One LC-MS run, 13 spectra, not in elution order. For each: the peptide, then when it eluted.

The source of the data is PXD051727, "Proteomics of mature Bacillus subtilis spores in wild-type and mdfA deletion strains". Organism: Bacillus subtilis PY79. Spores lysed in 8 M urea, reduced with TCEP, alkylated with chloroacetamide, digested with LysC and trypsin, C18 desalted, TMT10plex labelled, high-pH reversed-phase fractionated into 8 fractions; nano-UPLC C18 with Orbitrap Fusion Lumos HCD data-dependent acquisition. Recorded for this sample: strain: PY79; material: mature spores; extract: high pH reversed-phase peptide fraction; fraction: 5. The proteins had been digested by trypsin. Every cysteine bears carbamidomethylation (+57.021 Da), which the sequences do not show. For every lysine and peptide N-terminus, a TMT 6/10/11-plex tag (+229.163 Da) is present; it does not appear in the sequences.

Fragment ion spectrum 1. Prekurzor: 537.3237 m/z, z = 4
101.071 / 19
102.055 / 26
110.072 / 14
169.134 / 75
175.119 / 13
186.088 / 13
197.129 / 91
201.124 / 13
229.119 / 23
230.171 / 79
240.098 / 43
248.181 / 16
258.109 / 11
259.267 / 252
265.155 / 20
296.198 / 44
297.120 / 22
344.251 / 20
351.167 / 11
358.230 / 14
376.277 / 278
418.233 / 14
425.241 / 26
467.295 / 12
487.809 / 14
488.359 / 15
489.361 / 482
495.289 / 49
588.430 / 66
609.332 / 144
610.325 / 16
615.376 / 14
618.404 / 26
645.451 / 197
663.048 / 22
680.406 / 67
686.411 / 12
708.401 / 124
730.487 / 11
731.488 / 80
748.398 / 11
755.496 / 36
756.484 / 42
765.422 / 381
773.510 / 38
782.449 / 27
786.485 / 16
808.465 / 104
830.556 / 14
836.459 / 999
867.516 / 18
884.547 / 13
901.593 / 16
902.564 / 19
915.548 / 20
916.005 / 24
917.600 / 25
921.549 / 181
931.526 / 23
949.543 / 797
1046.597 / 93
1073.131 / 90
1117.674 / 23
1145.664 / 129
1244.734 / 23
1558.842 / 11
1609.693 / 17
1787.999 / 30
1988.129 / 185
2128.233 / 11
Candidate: QHNVGAIPVVEQGVLK (0.99)
Fragment annotation: 101.071 imm(Q), 102.055 imm(E), 110.072 imm(H), 169.134 int. PV-CO, 186.088 int. QG, 197.129 int. PV, 201.124 int. VE-CO, 229.119 int. VE, 230.171 whole tag, 240.098 int. EQ-H2O, 258.109 int. EQ, 296.198 int. PVV, 358.230 b1, 376.277 y1, 425.241 int. PVVE, 467.295 a2, 489.361 y2, 495.289 b2, 588.430 y3, 609.332 b3, 610.325 int. PVVEQG, 645.451 y4, 680.406 a4, 708.401 b4, 748.398 b5-NH3, 756.484 y5-NH3, 765.422 b5, 773.510 y5, 808.465 a6, 836.459 b6, 884.547 y6-H2O, 921.549 a7, 931.526 b7-H2O, 949.543 b7, 1046.597 b8, 1117.674 a9, 1145.664 b9, 1244.734 b10
RT (min): 59.5

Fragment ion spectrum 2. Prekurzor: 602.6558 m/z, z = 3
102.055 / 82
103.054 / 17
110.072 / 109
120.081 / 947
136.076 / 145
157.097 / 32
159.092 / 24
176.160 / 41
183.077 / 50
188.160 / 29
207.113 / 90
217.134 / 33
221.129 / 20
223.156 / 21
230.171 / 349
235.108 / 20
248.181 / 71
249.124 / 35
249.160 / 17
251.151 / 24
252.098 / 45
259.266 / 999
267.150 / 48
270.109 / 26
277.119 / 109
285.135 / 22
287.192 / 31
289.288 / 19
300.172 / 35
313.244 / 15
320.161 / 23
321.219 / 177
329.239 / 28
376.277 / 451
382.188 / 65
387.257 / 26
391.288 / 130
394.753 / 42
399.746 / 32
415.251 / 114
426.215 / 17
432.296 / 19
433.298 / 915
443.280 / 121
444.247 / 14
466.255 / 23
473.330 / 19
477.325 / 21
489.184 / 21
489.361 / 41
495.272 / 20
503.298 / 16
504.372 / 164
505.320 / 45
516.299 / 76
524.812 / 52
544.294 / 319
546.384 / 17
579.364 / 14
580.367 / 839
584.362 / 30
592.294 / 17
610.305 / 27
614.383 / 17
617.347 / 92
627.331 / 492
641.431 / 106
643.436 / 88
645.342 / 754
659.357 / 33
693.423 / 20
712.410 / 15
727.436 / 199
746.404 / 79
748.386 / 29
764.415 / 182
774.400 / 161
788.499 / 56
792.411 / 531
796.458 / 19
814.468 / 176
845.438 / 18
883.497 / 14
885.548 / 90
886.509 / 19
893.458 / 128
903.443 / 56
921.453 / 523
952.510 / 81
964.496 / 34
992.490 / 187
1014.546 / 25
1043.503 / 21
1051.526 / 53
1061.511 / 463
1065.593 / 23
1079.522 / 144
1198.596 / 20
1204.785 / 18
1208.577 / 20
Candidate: GQETFEASFFGK (0.99)
Fragment annotation: 102.055 imm(E), 120.081 imm(F), 207.113 int. SF-CO, 221.129 int. TF-CO, 230.171 whole tag, 235.108 int. SF, 249.124 int. TF, 277.119 int. FE, 287.192 b1, 376.277 y1, 387.257 a2, 415.251 b2, 433.298 y2, 516.299 a3, 544.294 b3, 580.367 y3, 617.347 a4, 627.331 b4-H2O, 645.342 b4, 727.436 y4, 764.415 a5, 774.400 b5-H2O, 792.411 b5, 796.458 y5-H2O, 814.468 y5, 893.458 a6, 903.443 b6-H2O, 921.453 b6, 964.496 a7, 992.490 b7, 1014.546 y7, 1051.526 a8, 1061.511 b8-H2O, 1079.522 b8, 1208.577 b9-H2O
RT (min): 74.2

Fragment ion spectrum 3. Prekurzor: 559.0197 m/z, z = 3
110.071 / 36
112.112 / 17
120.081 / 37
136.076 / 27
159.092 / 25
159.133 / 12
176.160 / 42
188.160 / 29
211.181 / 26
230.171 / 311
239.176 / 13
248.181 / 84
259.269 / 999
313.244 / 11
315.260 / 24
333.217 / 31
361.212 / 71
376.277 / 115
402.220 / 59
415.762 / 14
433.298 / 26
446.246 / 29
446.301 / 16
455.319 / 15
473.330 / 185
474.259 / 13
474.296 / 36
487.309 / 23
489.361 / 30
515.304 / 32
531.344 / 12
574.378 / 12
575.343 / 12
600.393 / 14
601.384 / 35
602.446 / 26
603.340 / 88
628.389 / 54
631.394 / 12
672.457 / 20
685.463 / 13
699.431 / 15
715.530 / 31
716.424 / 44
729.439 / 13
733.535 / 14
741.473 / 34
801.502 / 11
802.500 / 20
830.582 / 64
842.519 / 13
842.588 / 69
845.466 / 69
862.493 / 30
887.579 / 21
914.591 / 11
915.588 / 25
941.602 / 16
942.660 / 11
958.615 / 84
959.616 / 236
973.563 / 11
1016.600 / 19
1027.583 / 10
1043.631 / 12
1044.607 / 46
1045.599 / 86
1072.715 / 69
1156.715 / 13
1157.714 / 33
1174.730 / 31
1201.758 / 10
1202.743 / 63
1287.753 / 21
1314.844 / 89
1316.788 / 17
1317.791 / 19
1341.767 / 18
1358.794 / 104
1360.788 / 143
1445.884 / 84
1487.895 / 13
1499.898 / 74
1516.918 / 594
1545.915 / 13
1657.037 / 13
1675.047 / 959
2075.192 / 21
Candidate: MIEIEKPK (0.99)
Fragment annotation: 230.171 whole tag, 333.217 a1, 361.212 b1, 376.277 y1, 446.301 a2, 455.319 y2-H2O, 473.330 y2, 474.296 b2, 575.343 a3, 600.393 int. IEK, 601.384 y6^2, 603.340 b3, 716.424 b4, 729.439 int. EIEK, 830.582 y3, 845.466 b5, 1072.715 y5, 1201.758 y6, 1314.844 y7, 1675.047 parent
RT (min): 54.8

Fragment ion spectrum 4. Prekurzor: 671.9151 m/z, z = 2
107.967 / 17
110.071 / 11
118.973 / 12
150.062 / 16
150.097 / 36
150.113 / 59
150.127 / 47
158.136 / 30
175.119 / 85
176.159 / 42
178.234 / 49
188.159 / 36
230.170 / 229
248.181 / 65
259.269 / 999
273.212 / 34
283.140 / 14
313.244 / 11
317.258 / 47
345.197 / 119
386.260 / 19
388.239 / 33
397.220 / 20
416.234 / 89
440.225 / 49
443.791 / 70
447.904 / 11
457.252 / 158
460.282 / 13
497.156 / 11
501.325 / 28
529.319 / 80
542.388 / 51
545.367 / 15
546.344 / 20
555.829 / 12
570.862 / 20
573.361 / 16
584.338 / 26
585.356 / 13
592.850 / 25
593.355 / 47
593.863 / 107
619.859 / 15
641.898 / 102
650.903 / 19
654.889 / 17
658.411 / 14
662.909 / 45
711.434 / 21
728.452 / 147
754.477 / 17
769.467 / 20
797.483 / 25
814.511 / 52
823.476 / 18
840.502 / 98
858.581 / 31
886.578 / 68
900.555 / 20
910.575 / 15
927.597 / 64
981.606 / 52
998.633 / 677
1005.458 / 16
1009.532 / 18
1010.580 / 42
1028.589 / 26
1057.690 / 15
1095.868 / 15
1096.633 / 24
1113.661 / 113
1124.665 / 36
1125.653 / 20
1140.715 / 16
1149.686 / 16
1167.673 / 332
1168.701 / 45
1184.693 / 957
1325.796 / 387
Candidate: DAIKPGQR (0.98)
Fragment annotation: 175.119 y1, 230.170 whole tag, 283.140 int. PGQ, 345.197 b1, 388.239 a2, 416.234 b2, 440.225 y4-NH3, 443.791 b4^2, 457.252 y4, 501.325 a3, 529.319 b3, 542.388 int. AIK, 662.909 parent-H2O^2, 797.483 y5-NH3, 814.511 y5, 858.581 a4, 886.578 b4, 910.575 y6-NH3, 927.597 y6, 981.606 y7-NH3, 998.633 y7, 1140.715 a7, 1168.701 b7
RT (min): 22.9

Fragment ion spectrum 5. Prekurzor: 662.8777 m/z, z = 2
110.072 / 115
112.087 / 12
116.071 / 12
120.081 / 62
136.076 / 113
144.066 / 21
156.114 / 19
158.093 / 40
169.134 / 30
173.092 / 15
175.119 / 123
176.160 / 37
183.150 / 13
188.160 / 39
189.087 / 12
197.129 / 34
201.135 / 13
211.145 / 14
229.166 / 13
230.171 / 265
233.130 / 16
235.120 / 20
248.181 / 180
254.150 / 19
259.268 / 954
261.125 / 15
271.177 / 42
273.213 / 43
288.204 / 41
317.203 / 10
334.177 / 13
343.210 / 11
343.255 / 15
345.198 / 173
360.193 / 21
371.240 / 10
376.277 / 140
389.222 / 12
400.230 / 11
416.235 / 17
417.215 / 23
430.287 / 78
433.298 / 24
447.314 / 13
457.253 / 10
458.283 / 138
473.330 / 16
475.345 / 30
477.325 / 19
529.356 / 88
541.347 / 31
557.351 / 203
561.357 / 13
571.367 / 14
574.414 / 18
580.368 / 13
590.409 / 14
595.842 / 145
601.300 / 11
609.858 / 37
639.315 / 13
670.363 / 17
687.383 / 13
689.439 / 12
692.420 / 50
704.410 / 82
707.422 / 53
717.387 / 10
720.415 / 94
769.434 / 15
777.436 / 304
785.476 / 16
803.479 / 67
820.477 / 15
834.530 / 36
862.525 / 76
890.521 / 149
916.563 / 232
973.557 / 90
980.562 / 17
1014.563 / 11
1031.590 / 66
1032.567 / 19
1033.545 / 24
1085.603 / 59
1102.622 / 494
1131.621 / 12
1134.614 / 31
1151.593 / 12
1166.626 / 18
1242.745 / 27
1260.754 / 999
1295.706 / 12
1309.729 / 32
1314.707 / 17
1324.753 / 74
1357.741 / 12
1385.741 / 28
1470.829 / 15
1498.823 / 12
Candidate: DLVYGLM[+15.9949]LR (0.99)
Fragment annotation: 112.087 imm(R-NH3), 136.076 imm(Y), 158.093 y1-NH3, 175.119 y1, 230.171 whole tag, 271.177 y2-NH3, 288.204 y2, 317.203 a1, 334.177 int. YGL, 345.198 b1, 371.240 y3-CH4SO, 430.287 a2, 458.283 b2, 529.356 a3, 541.347 y5-CH4SO, 557.351 b3, 692.420 a4, 704.410 y6-CH4SO, 720.415 b4, 777.436 b5, 803.479 y7-CH4SO, 862.525 a6, 890.521 b6, 916.563 y8-CH4SO, 973.557 b7-CH4SO, 980.562 y8, 1324.753 parent
RT (min): 69.9

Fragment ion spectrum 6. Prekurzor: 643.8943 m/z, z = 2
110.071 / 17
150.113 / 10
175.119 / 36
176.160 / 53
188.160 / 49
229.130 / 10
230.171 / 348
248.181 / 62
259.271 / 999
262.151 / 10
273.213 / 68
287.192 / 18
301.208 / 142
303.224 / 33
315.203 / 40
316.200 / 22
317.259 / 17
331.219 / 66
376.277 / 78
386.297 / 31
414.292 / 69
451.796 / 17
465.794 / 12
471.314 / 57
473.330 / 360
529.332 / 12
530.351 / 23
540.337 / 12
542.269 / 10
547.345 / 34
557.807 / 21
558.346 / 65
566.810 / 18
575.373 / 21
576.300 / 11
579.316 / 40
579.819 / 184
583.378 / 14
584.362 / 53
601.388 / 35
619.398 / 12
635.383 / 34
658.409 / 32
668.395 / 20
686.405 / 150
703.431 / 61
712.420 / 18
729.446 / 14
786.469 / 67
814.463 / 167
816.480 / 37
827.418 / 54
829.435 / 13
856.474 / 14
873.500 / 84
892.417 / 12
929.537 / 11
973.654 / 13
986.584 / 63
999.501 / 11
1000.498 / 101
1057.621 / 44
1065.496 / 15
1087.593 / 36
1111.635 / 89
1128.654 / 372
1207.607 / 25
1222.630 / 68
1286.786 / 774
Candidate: ALGSQQPK (0.99)
Fragment annotation: 230.171 whole tag, 273.213 a1, 301.208 b1, 376.277 y1, 386.297 a2, 414.292 b2, 471.314 b3, 473.330 y2, 530.351 a4, 540.337 b4-H2O, 558.346 b4, 583.378 y3-H2O, 584.362 y3-NH3, 601.388 y3, 635.383 parent-NH3^2, 658.409 a5, 668.395 b5-H2O, 686.405 b5, 712.420 y4-NH3, 729.446 y4, 786.469 a6, 814.463 b6, 816.480 y5, 856.474 y6-NH3, 873.500 y6, 986.584 y7, 1286.786 parent
RT (min): 28.1

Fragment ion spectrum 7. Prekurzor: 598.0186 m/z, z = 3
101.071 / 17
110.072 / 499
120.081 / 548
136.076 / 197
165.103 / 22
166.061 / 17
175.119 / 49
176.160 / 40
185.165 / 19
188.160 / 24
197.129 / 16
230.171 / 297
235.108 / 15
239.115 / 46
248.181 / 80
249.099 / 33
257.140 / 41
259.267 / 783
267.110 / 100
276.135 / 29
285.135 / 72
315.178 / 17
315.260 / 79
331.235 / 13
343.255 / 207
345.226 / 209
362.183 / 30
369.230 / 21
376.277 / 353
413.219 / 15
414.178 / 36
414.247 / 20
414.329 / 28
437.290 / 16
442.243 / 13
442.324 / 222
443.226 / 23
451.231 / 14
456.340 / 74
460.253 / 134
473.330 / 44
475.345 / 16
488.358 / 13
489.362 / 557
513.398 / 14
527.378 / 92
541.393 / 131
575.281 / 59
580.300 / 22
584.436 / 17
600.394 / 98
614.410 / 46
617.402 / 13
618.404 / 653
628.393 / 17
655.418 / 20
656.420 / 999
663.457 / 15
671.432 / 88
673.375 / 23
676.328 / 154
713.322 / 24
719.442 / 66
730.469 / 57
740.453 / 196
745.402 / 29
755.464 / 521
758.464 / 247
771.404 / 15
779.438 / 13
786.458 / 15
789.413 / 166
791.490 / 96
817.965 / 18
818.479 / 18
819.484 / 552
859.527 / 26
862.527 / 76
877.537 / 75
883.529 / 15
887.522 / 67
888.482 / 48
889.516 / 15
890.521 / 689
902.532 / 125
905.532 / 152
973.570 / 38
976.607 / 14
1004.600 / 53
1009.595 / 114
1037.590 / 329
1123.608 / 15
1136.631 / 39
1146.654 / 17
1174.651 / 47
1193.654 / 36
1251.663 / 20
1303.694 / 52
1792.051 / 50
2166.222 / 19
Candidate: LVVDYAFHELK (0.99)
Fragment annotation: 110.072 imm(H), 120.081 imm(F), 136.076 imm(Y), 230.171 whole tag, 235.108 int. YA, 239.115 int. HE-CO, 249.099 int. HE-H2O, 257.140 int. FH-CO, 267.110 int. HE, 285.135 int. FH, 315.260 a1, 343.255 b1, 369.230 y4-H2O^2, 376.277 y1, 414.178 int. FHE, 414.329 a2, 442.324 b2, 489.362 y2, 513.398 a3, 541.393 b3, 600.394 y3-H2O, 618.404 y3, 656.420 b4, 755.464 y4, 791.490 a5, 819.484 b5, 862.527 a6, 890.521 b6, 902.532 y5, 973.570 y6, 1009.595 a7, 1037.590 b7, 1136.631 y7, 1146.654 a8, 1174.651 b8, 1251.663 y8, 1303.694 b9, 1792.051 parent
RT (min): 80.2

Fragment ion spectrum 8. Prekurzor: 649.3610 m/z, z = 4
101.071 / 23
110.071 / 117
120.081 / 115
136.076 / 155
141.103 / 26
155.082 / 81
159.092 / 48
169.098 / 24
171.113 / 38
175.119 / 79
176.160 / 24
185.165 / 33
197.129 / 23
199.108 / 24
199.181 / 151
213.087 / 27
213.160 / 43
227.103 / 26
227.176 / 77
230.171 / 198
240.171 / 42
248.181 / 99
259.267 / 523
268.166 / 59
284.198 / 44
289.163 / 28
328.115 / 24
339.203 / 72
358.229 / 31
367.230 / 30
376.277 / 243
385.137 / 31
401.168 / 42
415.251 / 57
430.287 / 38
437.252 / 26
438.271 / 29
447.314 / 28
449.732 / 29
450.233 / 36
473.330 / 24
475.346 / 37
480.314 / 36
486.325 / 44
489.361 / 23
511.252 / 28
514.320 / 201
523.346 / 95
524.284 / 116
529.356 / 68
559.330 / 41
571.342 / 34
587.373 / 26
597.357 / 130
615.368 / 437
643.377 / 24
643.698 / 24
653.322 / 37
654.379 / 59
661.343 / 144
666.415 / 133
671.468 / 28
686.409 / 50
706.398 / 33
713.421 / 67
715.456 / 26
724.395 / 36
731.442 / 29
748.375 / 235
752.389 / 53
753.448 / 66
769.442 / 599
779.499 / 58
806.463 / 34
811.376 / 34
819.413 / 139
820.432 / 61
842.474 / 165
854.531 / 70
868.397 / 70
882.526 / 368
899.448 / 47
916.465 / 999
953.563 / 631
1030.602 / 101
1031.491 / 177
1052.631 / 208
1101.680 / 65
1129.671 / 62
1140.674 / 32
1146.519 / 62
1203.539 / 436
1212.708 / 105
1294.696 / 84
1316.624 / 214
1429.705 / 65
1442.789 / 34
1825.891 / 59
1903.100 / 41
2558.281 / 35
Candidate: QGVTPGLAVILIGDDPASHSYVR (0.99)
Fragment annotation: 101.071 imm(Q), 110.071 imm(H), 136.076 imm(Y), 141.103 int. PA-CO, 155.082 int. PG, 169.098 int. PA, 171.113 int. GL, 175.119 y1, 185.165 int. VI-CO, 199.108 int. TP, 199.181 int. IL-CO, 213.087 int. DP, 213.160 int. VI, 227.176 int. IL, 230.171 whole tag, 268.166 int. PGL, 284.198 int. LAV, 328.115 int. DDP, 339.203 int. PGLA, 358.229 b1, 385.137 int. GDDP, 401.168 int. IGDD, 415.251 b2, 437.252 y3, 438.271 int. PGLAV, 449.732 y8-H2O^2, 486.325 a3, 514.320 b3, 524.284 y4, 587.373 a4, 597.357 b4-H2O, 615.368 b4, 661.343 y5, 748.375 y6, 769.442 b6, 819.413 y7, 854.531 a7, 882.526 b7, 916.465 y8, 953.563 b8, 1031.491 y9, 1052.631 b9, 1146.519 y10, 1203.539 y11, 1316.624 y12, 1429.705 y13
RT (min): 85.6

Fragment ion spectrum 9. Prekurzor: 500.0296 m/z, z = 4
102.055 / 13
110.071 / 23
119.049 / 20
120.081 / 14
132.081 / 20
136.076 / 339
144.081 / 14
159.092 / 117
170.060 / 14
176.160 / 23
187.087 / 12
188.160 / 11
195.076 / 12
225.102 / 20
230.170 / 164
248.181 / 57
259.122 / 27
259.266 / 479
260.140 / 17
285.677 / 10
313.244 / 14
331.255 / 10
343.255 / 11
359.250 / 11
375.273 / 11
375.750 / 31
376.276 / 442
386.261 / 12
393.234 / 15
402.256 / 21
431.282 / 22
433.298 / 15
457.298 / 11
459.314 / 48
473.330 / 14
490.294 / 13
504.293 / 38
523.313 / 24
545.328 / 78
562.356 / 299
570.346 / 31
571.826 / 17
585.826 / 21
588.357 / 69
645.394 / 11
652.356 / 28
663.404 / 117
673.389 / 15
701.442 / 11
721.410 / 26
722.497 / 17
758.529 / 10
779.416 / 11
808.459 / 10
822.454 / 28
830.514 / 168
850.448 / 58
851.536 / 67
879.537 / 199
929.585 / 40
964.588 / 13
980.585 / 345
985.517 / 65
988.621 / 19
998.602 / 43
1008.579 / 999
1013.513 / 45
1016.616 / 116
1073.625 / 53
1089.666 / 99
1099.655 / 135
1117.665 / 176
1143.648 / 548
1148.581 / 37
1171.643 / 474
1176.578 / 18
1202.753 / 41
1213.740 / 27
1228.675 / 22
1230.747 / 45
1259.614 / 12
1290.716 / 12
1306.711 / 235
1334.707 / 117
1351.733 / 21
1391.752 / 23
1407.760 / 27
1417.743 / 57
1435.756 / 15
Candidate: YKEEYYTWK (0.99)
Fragment annotation: 102.055 imm(E), 136.076 imm(Y), 159.092 imm(W), 230.170 whole tag, 359.250 y1-NH3, 375.750 b2^2, 376.276 y1, 393.234 b1, 545.328 y2-NH3, 562.356 y2, 645.394 y3-H2O, 663.404 y3, 722.497 a2, 779.416 int. KEEY, 808.459 y4-H2O, 851.536 a3, 879.537 b3, 980.585 a4, 1008.579 b4, 1143.648 a5, 1171.643 b5, 1306.711 a6, 1334.707 b6, 1407.760 a7, 1417.743 b7-H2O, 1435.756 b7
Looks chimeric with: KQDVSTLIEM[+15.9949]K (4+), giving 523.313 y2, 652.356 y3, 830.514 b3, 929.585 b4, 1016.616 b5, 1117.665 b6, 1230.747 b7
RT (min): 54.3

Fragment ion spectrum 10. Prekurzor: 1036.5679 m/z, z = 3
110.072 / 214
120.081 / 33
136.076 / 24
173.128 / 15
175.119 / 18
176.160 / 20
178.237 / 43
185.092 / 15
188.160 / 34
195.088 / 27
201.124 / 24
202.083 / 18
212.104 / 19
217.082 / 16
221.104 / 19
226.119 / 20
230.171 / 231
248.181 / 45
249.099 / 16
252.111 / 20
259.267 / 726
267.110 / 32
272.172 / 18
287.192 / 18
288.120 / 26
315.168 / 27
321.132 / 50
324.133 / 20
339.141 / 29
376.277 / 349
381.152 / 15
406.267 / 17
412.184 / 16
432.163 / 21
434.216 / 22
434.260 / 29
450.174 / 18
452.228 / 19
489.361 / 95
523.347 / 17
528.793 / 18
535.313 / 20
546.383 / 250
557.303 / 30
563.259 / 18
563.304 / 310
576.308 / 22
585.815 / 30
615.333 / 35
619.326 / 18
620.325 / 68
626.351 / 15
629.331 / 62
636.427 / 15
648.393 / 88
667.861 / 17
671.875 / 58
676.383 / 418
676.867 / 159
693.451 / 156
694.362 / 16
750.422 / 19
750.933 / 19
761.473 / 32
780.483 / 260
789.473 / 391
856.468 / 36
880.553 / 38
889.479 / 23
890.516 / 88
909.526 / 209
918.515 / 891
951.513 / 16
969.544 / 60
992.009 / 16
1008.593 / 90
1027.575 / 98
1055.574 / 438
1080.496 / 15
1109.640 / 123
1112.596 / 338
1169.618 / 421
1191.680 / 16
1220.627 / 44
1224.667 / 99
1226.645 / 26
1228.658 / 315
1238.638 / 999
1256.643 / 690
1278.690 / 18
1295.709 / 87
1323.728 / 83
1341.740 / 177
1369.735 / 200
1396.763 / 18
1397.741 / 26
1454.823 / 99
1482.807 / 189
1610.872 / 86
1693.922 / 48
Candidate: GFEIIEHGGSLIQTTADTVESFGIK (0.90)
Fragment annotation: 110.072 imm(H), 120.081 imm(F), 173.128 int. SL-CO, 195.088 int. HG, 201.124 int. SL, 202.083 int. GGS, 217.082 int. DT, 230.171 whole tag, 249.099 int. EH-H2O, 252.111 int. HGG, 267.110 int. EH, 287.192 b1, 288.120 int. TAD, 315.168 int. GGSL, 324.133 int. EHG, 339.141 int. HGGS, 376.277 y1, 381.152 int. EHGG, 406.267 a2, 434.260 b2, 489.361 y2, 535.313 a3, 546.383 y3, 563.304 b3, 576.308 b9-H2O^2, 648.393 a4, 676.383 b4, 693.451 y4, 761.473 a5, 780.483 y5, 789.473 b5, 856.468 b14^2, 890.516 a6, 909.526 y6, 918.515 b6, 1008.593 y7, 1027.575 a7, 1055.574 b7, 1109.640 y8, 1112.596 b8, 1169.618 b9, 1224.667 y9, 1228.658 a10, 1238.638 b10-H2O, 1256.643 b10, 1278.690 y10-NH3, 1295.709 y10, 1341.740 a11, 1369.735 b11, 1396.763 y11, 1454.823 a12, 1482.807 b12, 1610.872 b13, 1693.922 b14-H2O
RT (min): 109.9

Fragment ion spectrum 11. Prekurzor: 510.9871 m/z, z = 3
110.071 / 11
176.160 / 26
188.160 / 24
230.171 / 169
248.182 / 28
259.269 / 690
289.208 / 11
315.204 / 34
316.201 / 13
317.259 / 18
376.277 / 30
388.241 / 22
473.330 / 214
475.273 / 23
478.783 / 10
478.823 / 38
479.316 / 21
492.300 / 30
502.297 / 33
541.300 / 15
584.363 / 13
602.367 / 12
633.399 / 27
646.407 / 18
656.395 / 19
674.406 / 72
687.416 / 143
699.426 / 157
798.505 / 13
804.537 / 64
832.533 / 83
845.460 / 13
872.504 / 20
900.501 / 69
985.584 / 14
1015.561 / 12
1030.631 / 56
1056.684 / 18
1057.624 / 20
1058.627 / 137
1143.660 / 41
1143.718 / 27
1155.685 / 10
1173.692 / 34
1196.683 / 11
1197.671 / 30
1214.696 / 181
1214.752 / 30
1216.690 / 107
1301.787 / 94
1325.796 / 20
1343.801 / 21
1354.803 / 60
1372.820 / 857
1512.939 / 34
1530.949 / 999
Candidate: SASKPEPK (0.99)
Fragment annotation: 230.171 whole tag, 289.208 a1, 376.277 y1, 388.241 b2, 473.330 y2, 475.273 b3, 584.363 y3-H2O, 602.367 y3, 699.426 y4, 804.537 a4, 832.533 b4, 1030.631 a6, 1056.684 y5, 1058.627 b6, 1143.718 y6, 1155.685 b7, 1214.752 y7, 1530.949 parent
RT (min): 24.1

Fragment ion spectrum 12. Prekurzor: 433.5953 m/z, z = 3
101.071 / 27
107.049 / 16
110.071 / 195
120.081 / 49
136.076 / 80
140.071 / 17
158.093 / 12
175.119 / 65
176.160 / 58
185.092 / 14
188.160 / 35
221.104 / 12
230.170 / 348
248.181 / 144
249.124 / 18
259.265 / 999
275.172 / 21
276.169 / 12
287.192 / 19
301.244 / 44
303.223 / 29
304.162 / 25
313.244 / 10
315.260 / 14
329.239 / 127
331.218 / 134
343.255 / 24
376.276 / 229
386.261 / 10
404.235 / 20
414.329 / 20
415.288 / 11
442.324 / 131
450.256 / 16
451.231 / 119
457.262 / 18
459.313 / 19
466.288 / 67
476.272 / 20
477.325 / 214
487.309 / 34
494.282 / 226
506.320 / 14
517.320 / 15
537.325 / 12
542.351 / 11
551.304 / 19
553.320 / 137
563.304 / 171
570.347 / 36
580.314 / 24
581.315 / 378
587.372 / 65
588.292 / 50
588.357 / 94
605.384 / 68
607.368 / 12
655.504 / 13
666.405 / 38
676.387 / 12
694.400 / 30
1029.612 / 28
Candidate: TYSIQTK (0.99)
Fragment annotation: 101.071 imm(Q), 136.076 imm(Y), 230.170 whole tag, 303.223 a1, 331.218 b1, 376.276 y1, 459.313 y2-H2O, 466.288 a2, 476.272 b2-H2O, 477.325 y2, 494.282 b2, 553.320 a3, 563.304 b3-H2O, 581.315 b3, 587.372 y3-H2O, 588.357 y3-NH3, 605.384 y3, 666.405 a4, 676.387 b4-H2O, 694.400 b4
RT (min): 37.4

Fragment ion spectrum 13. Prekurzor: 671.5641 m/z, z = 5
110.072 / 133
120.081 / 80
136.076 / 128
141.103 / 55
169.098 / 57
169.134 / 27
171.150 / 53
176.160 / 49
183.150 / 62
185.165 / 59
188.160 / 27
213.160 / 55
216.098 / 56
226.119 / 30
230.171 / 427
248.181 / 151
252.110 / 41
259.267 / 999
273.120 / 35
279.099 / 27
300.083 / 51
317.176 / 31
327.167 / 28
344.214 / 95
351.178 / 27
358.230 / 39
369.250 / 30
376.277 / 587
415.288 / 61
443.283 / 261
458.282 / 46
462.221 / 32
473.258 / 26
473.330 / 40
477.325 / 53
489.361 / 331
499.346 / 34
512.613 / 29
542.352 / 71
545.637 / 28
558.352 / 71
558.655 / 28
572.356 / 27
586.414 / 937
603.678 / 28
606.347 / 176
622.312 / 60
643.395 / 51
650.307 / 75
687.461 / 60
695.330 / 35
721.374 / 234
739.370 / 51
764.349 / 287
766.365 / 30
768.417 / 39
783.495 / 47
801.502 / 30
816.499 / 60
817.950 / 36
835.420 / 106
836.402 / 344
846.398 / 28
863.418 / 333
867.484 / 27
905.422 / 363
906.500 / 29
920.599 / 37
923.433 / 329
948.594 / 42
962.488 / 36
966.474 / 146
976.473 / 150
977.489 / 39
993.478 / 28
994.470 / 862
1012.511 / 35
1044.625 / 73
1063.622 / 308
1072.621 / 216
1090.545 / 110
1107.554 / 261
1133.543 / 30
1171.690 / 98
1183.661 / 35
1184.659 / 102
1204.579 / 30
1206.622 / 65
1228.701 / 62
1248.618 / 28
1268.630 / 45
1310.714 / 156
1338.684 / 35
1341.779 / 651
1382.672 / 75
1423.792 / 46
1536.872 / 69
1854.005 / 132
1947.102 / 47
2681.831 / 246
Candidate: NVYDDSAIVVPAGTWHNVINTGNTPLK (0.99)
Fragment annotation: 110.072 imm(H), 136.076 imm(Y), 141.103 int. PA-CO, 169.098 int. PA, 185.165 int. IV-CO, 213.160 int. IV, 216.098 int. NT, 226.119 int. PAG, 230.171 whole tag, 252.110 int. HN, 273.120 int. NTG, 279.099 int. YD, 327.167 int. PAGT, 344.214 b1, 351.178 int. HNV, 376.277 y1, 415.288 a2, 443.283 b2, 489.361 y2, 586.414 y3, 606.347 b3, 643.395 y10^2, 650.307 int. PAGTWH, 687.461 y4, 721.374 b4, 783.495 y5-H2O, 801.502 y5, 836.402 b5, 905.422 b6-H2O, 923.433 b6, 966.474 a7, 994.470 b7, 1107.554 b8, 1206.622 b9, 1268.630 b22-NH3^2, 1536.872 y12
RT (min): 83.2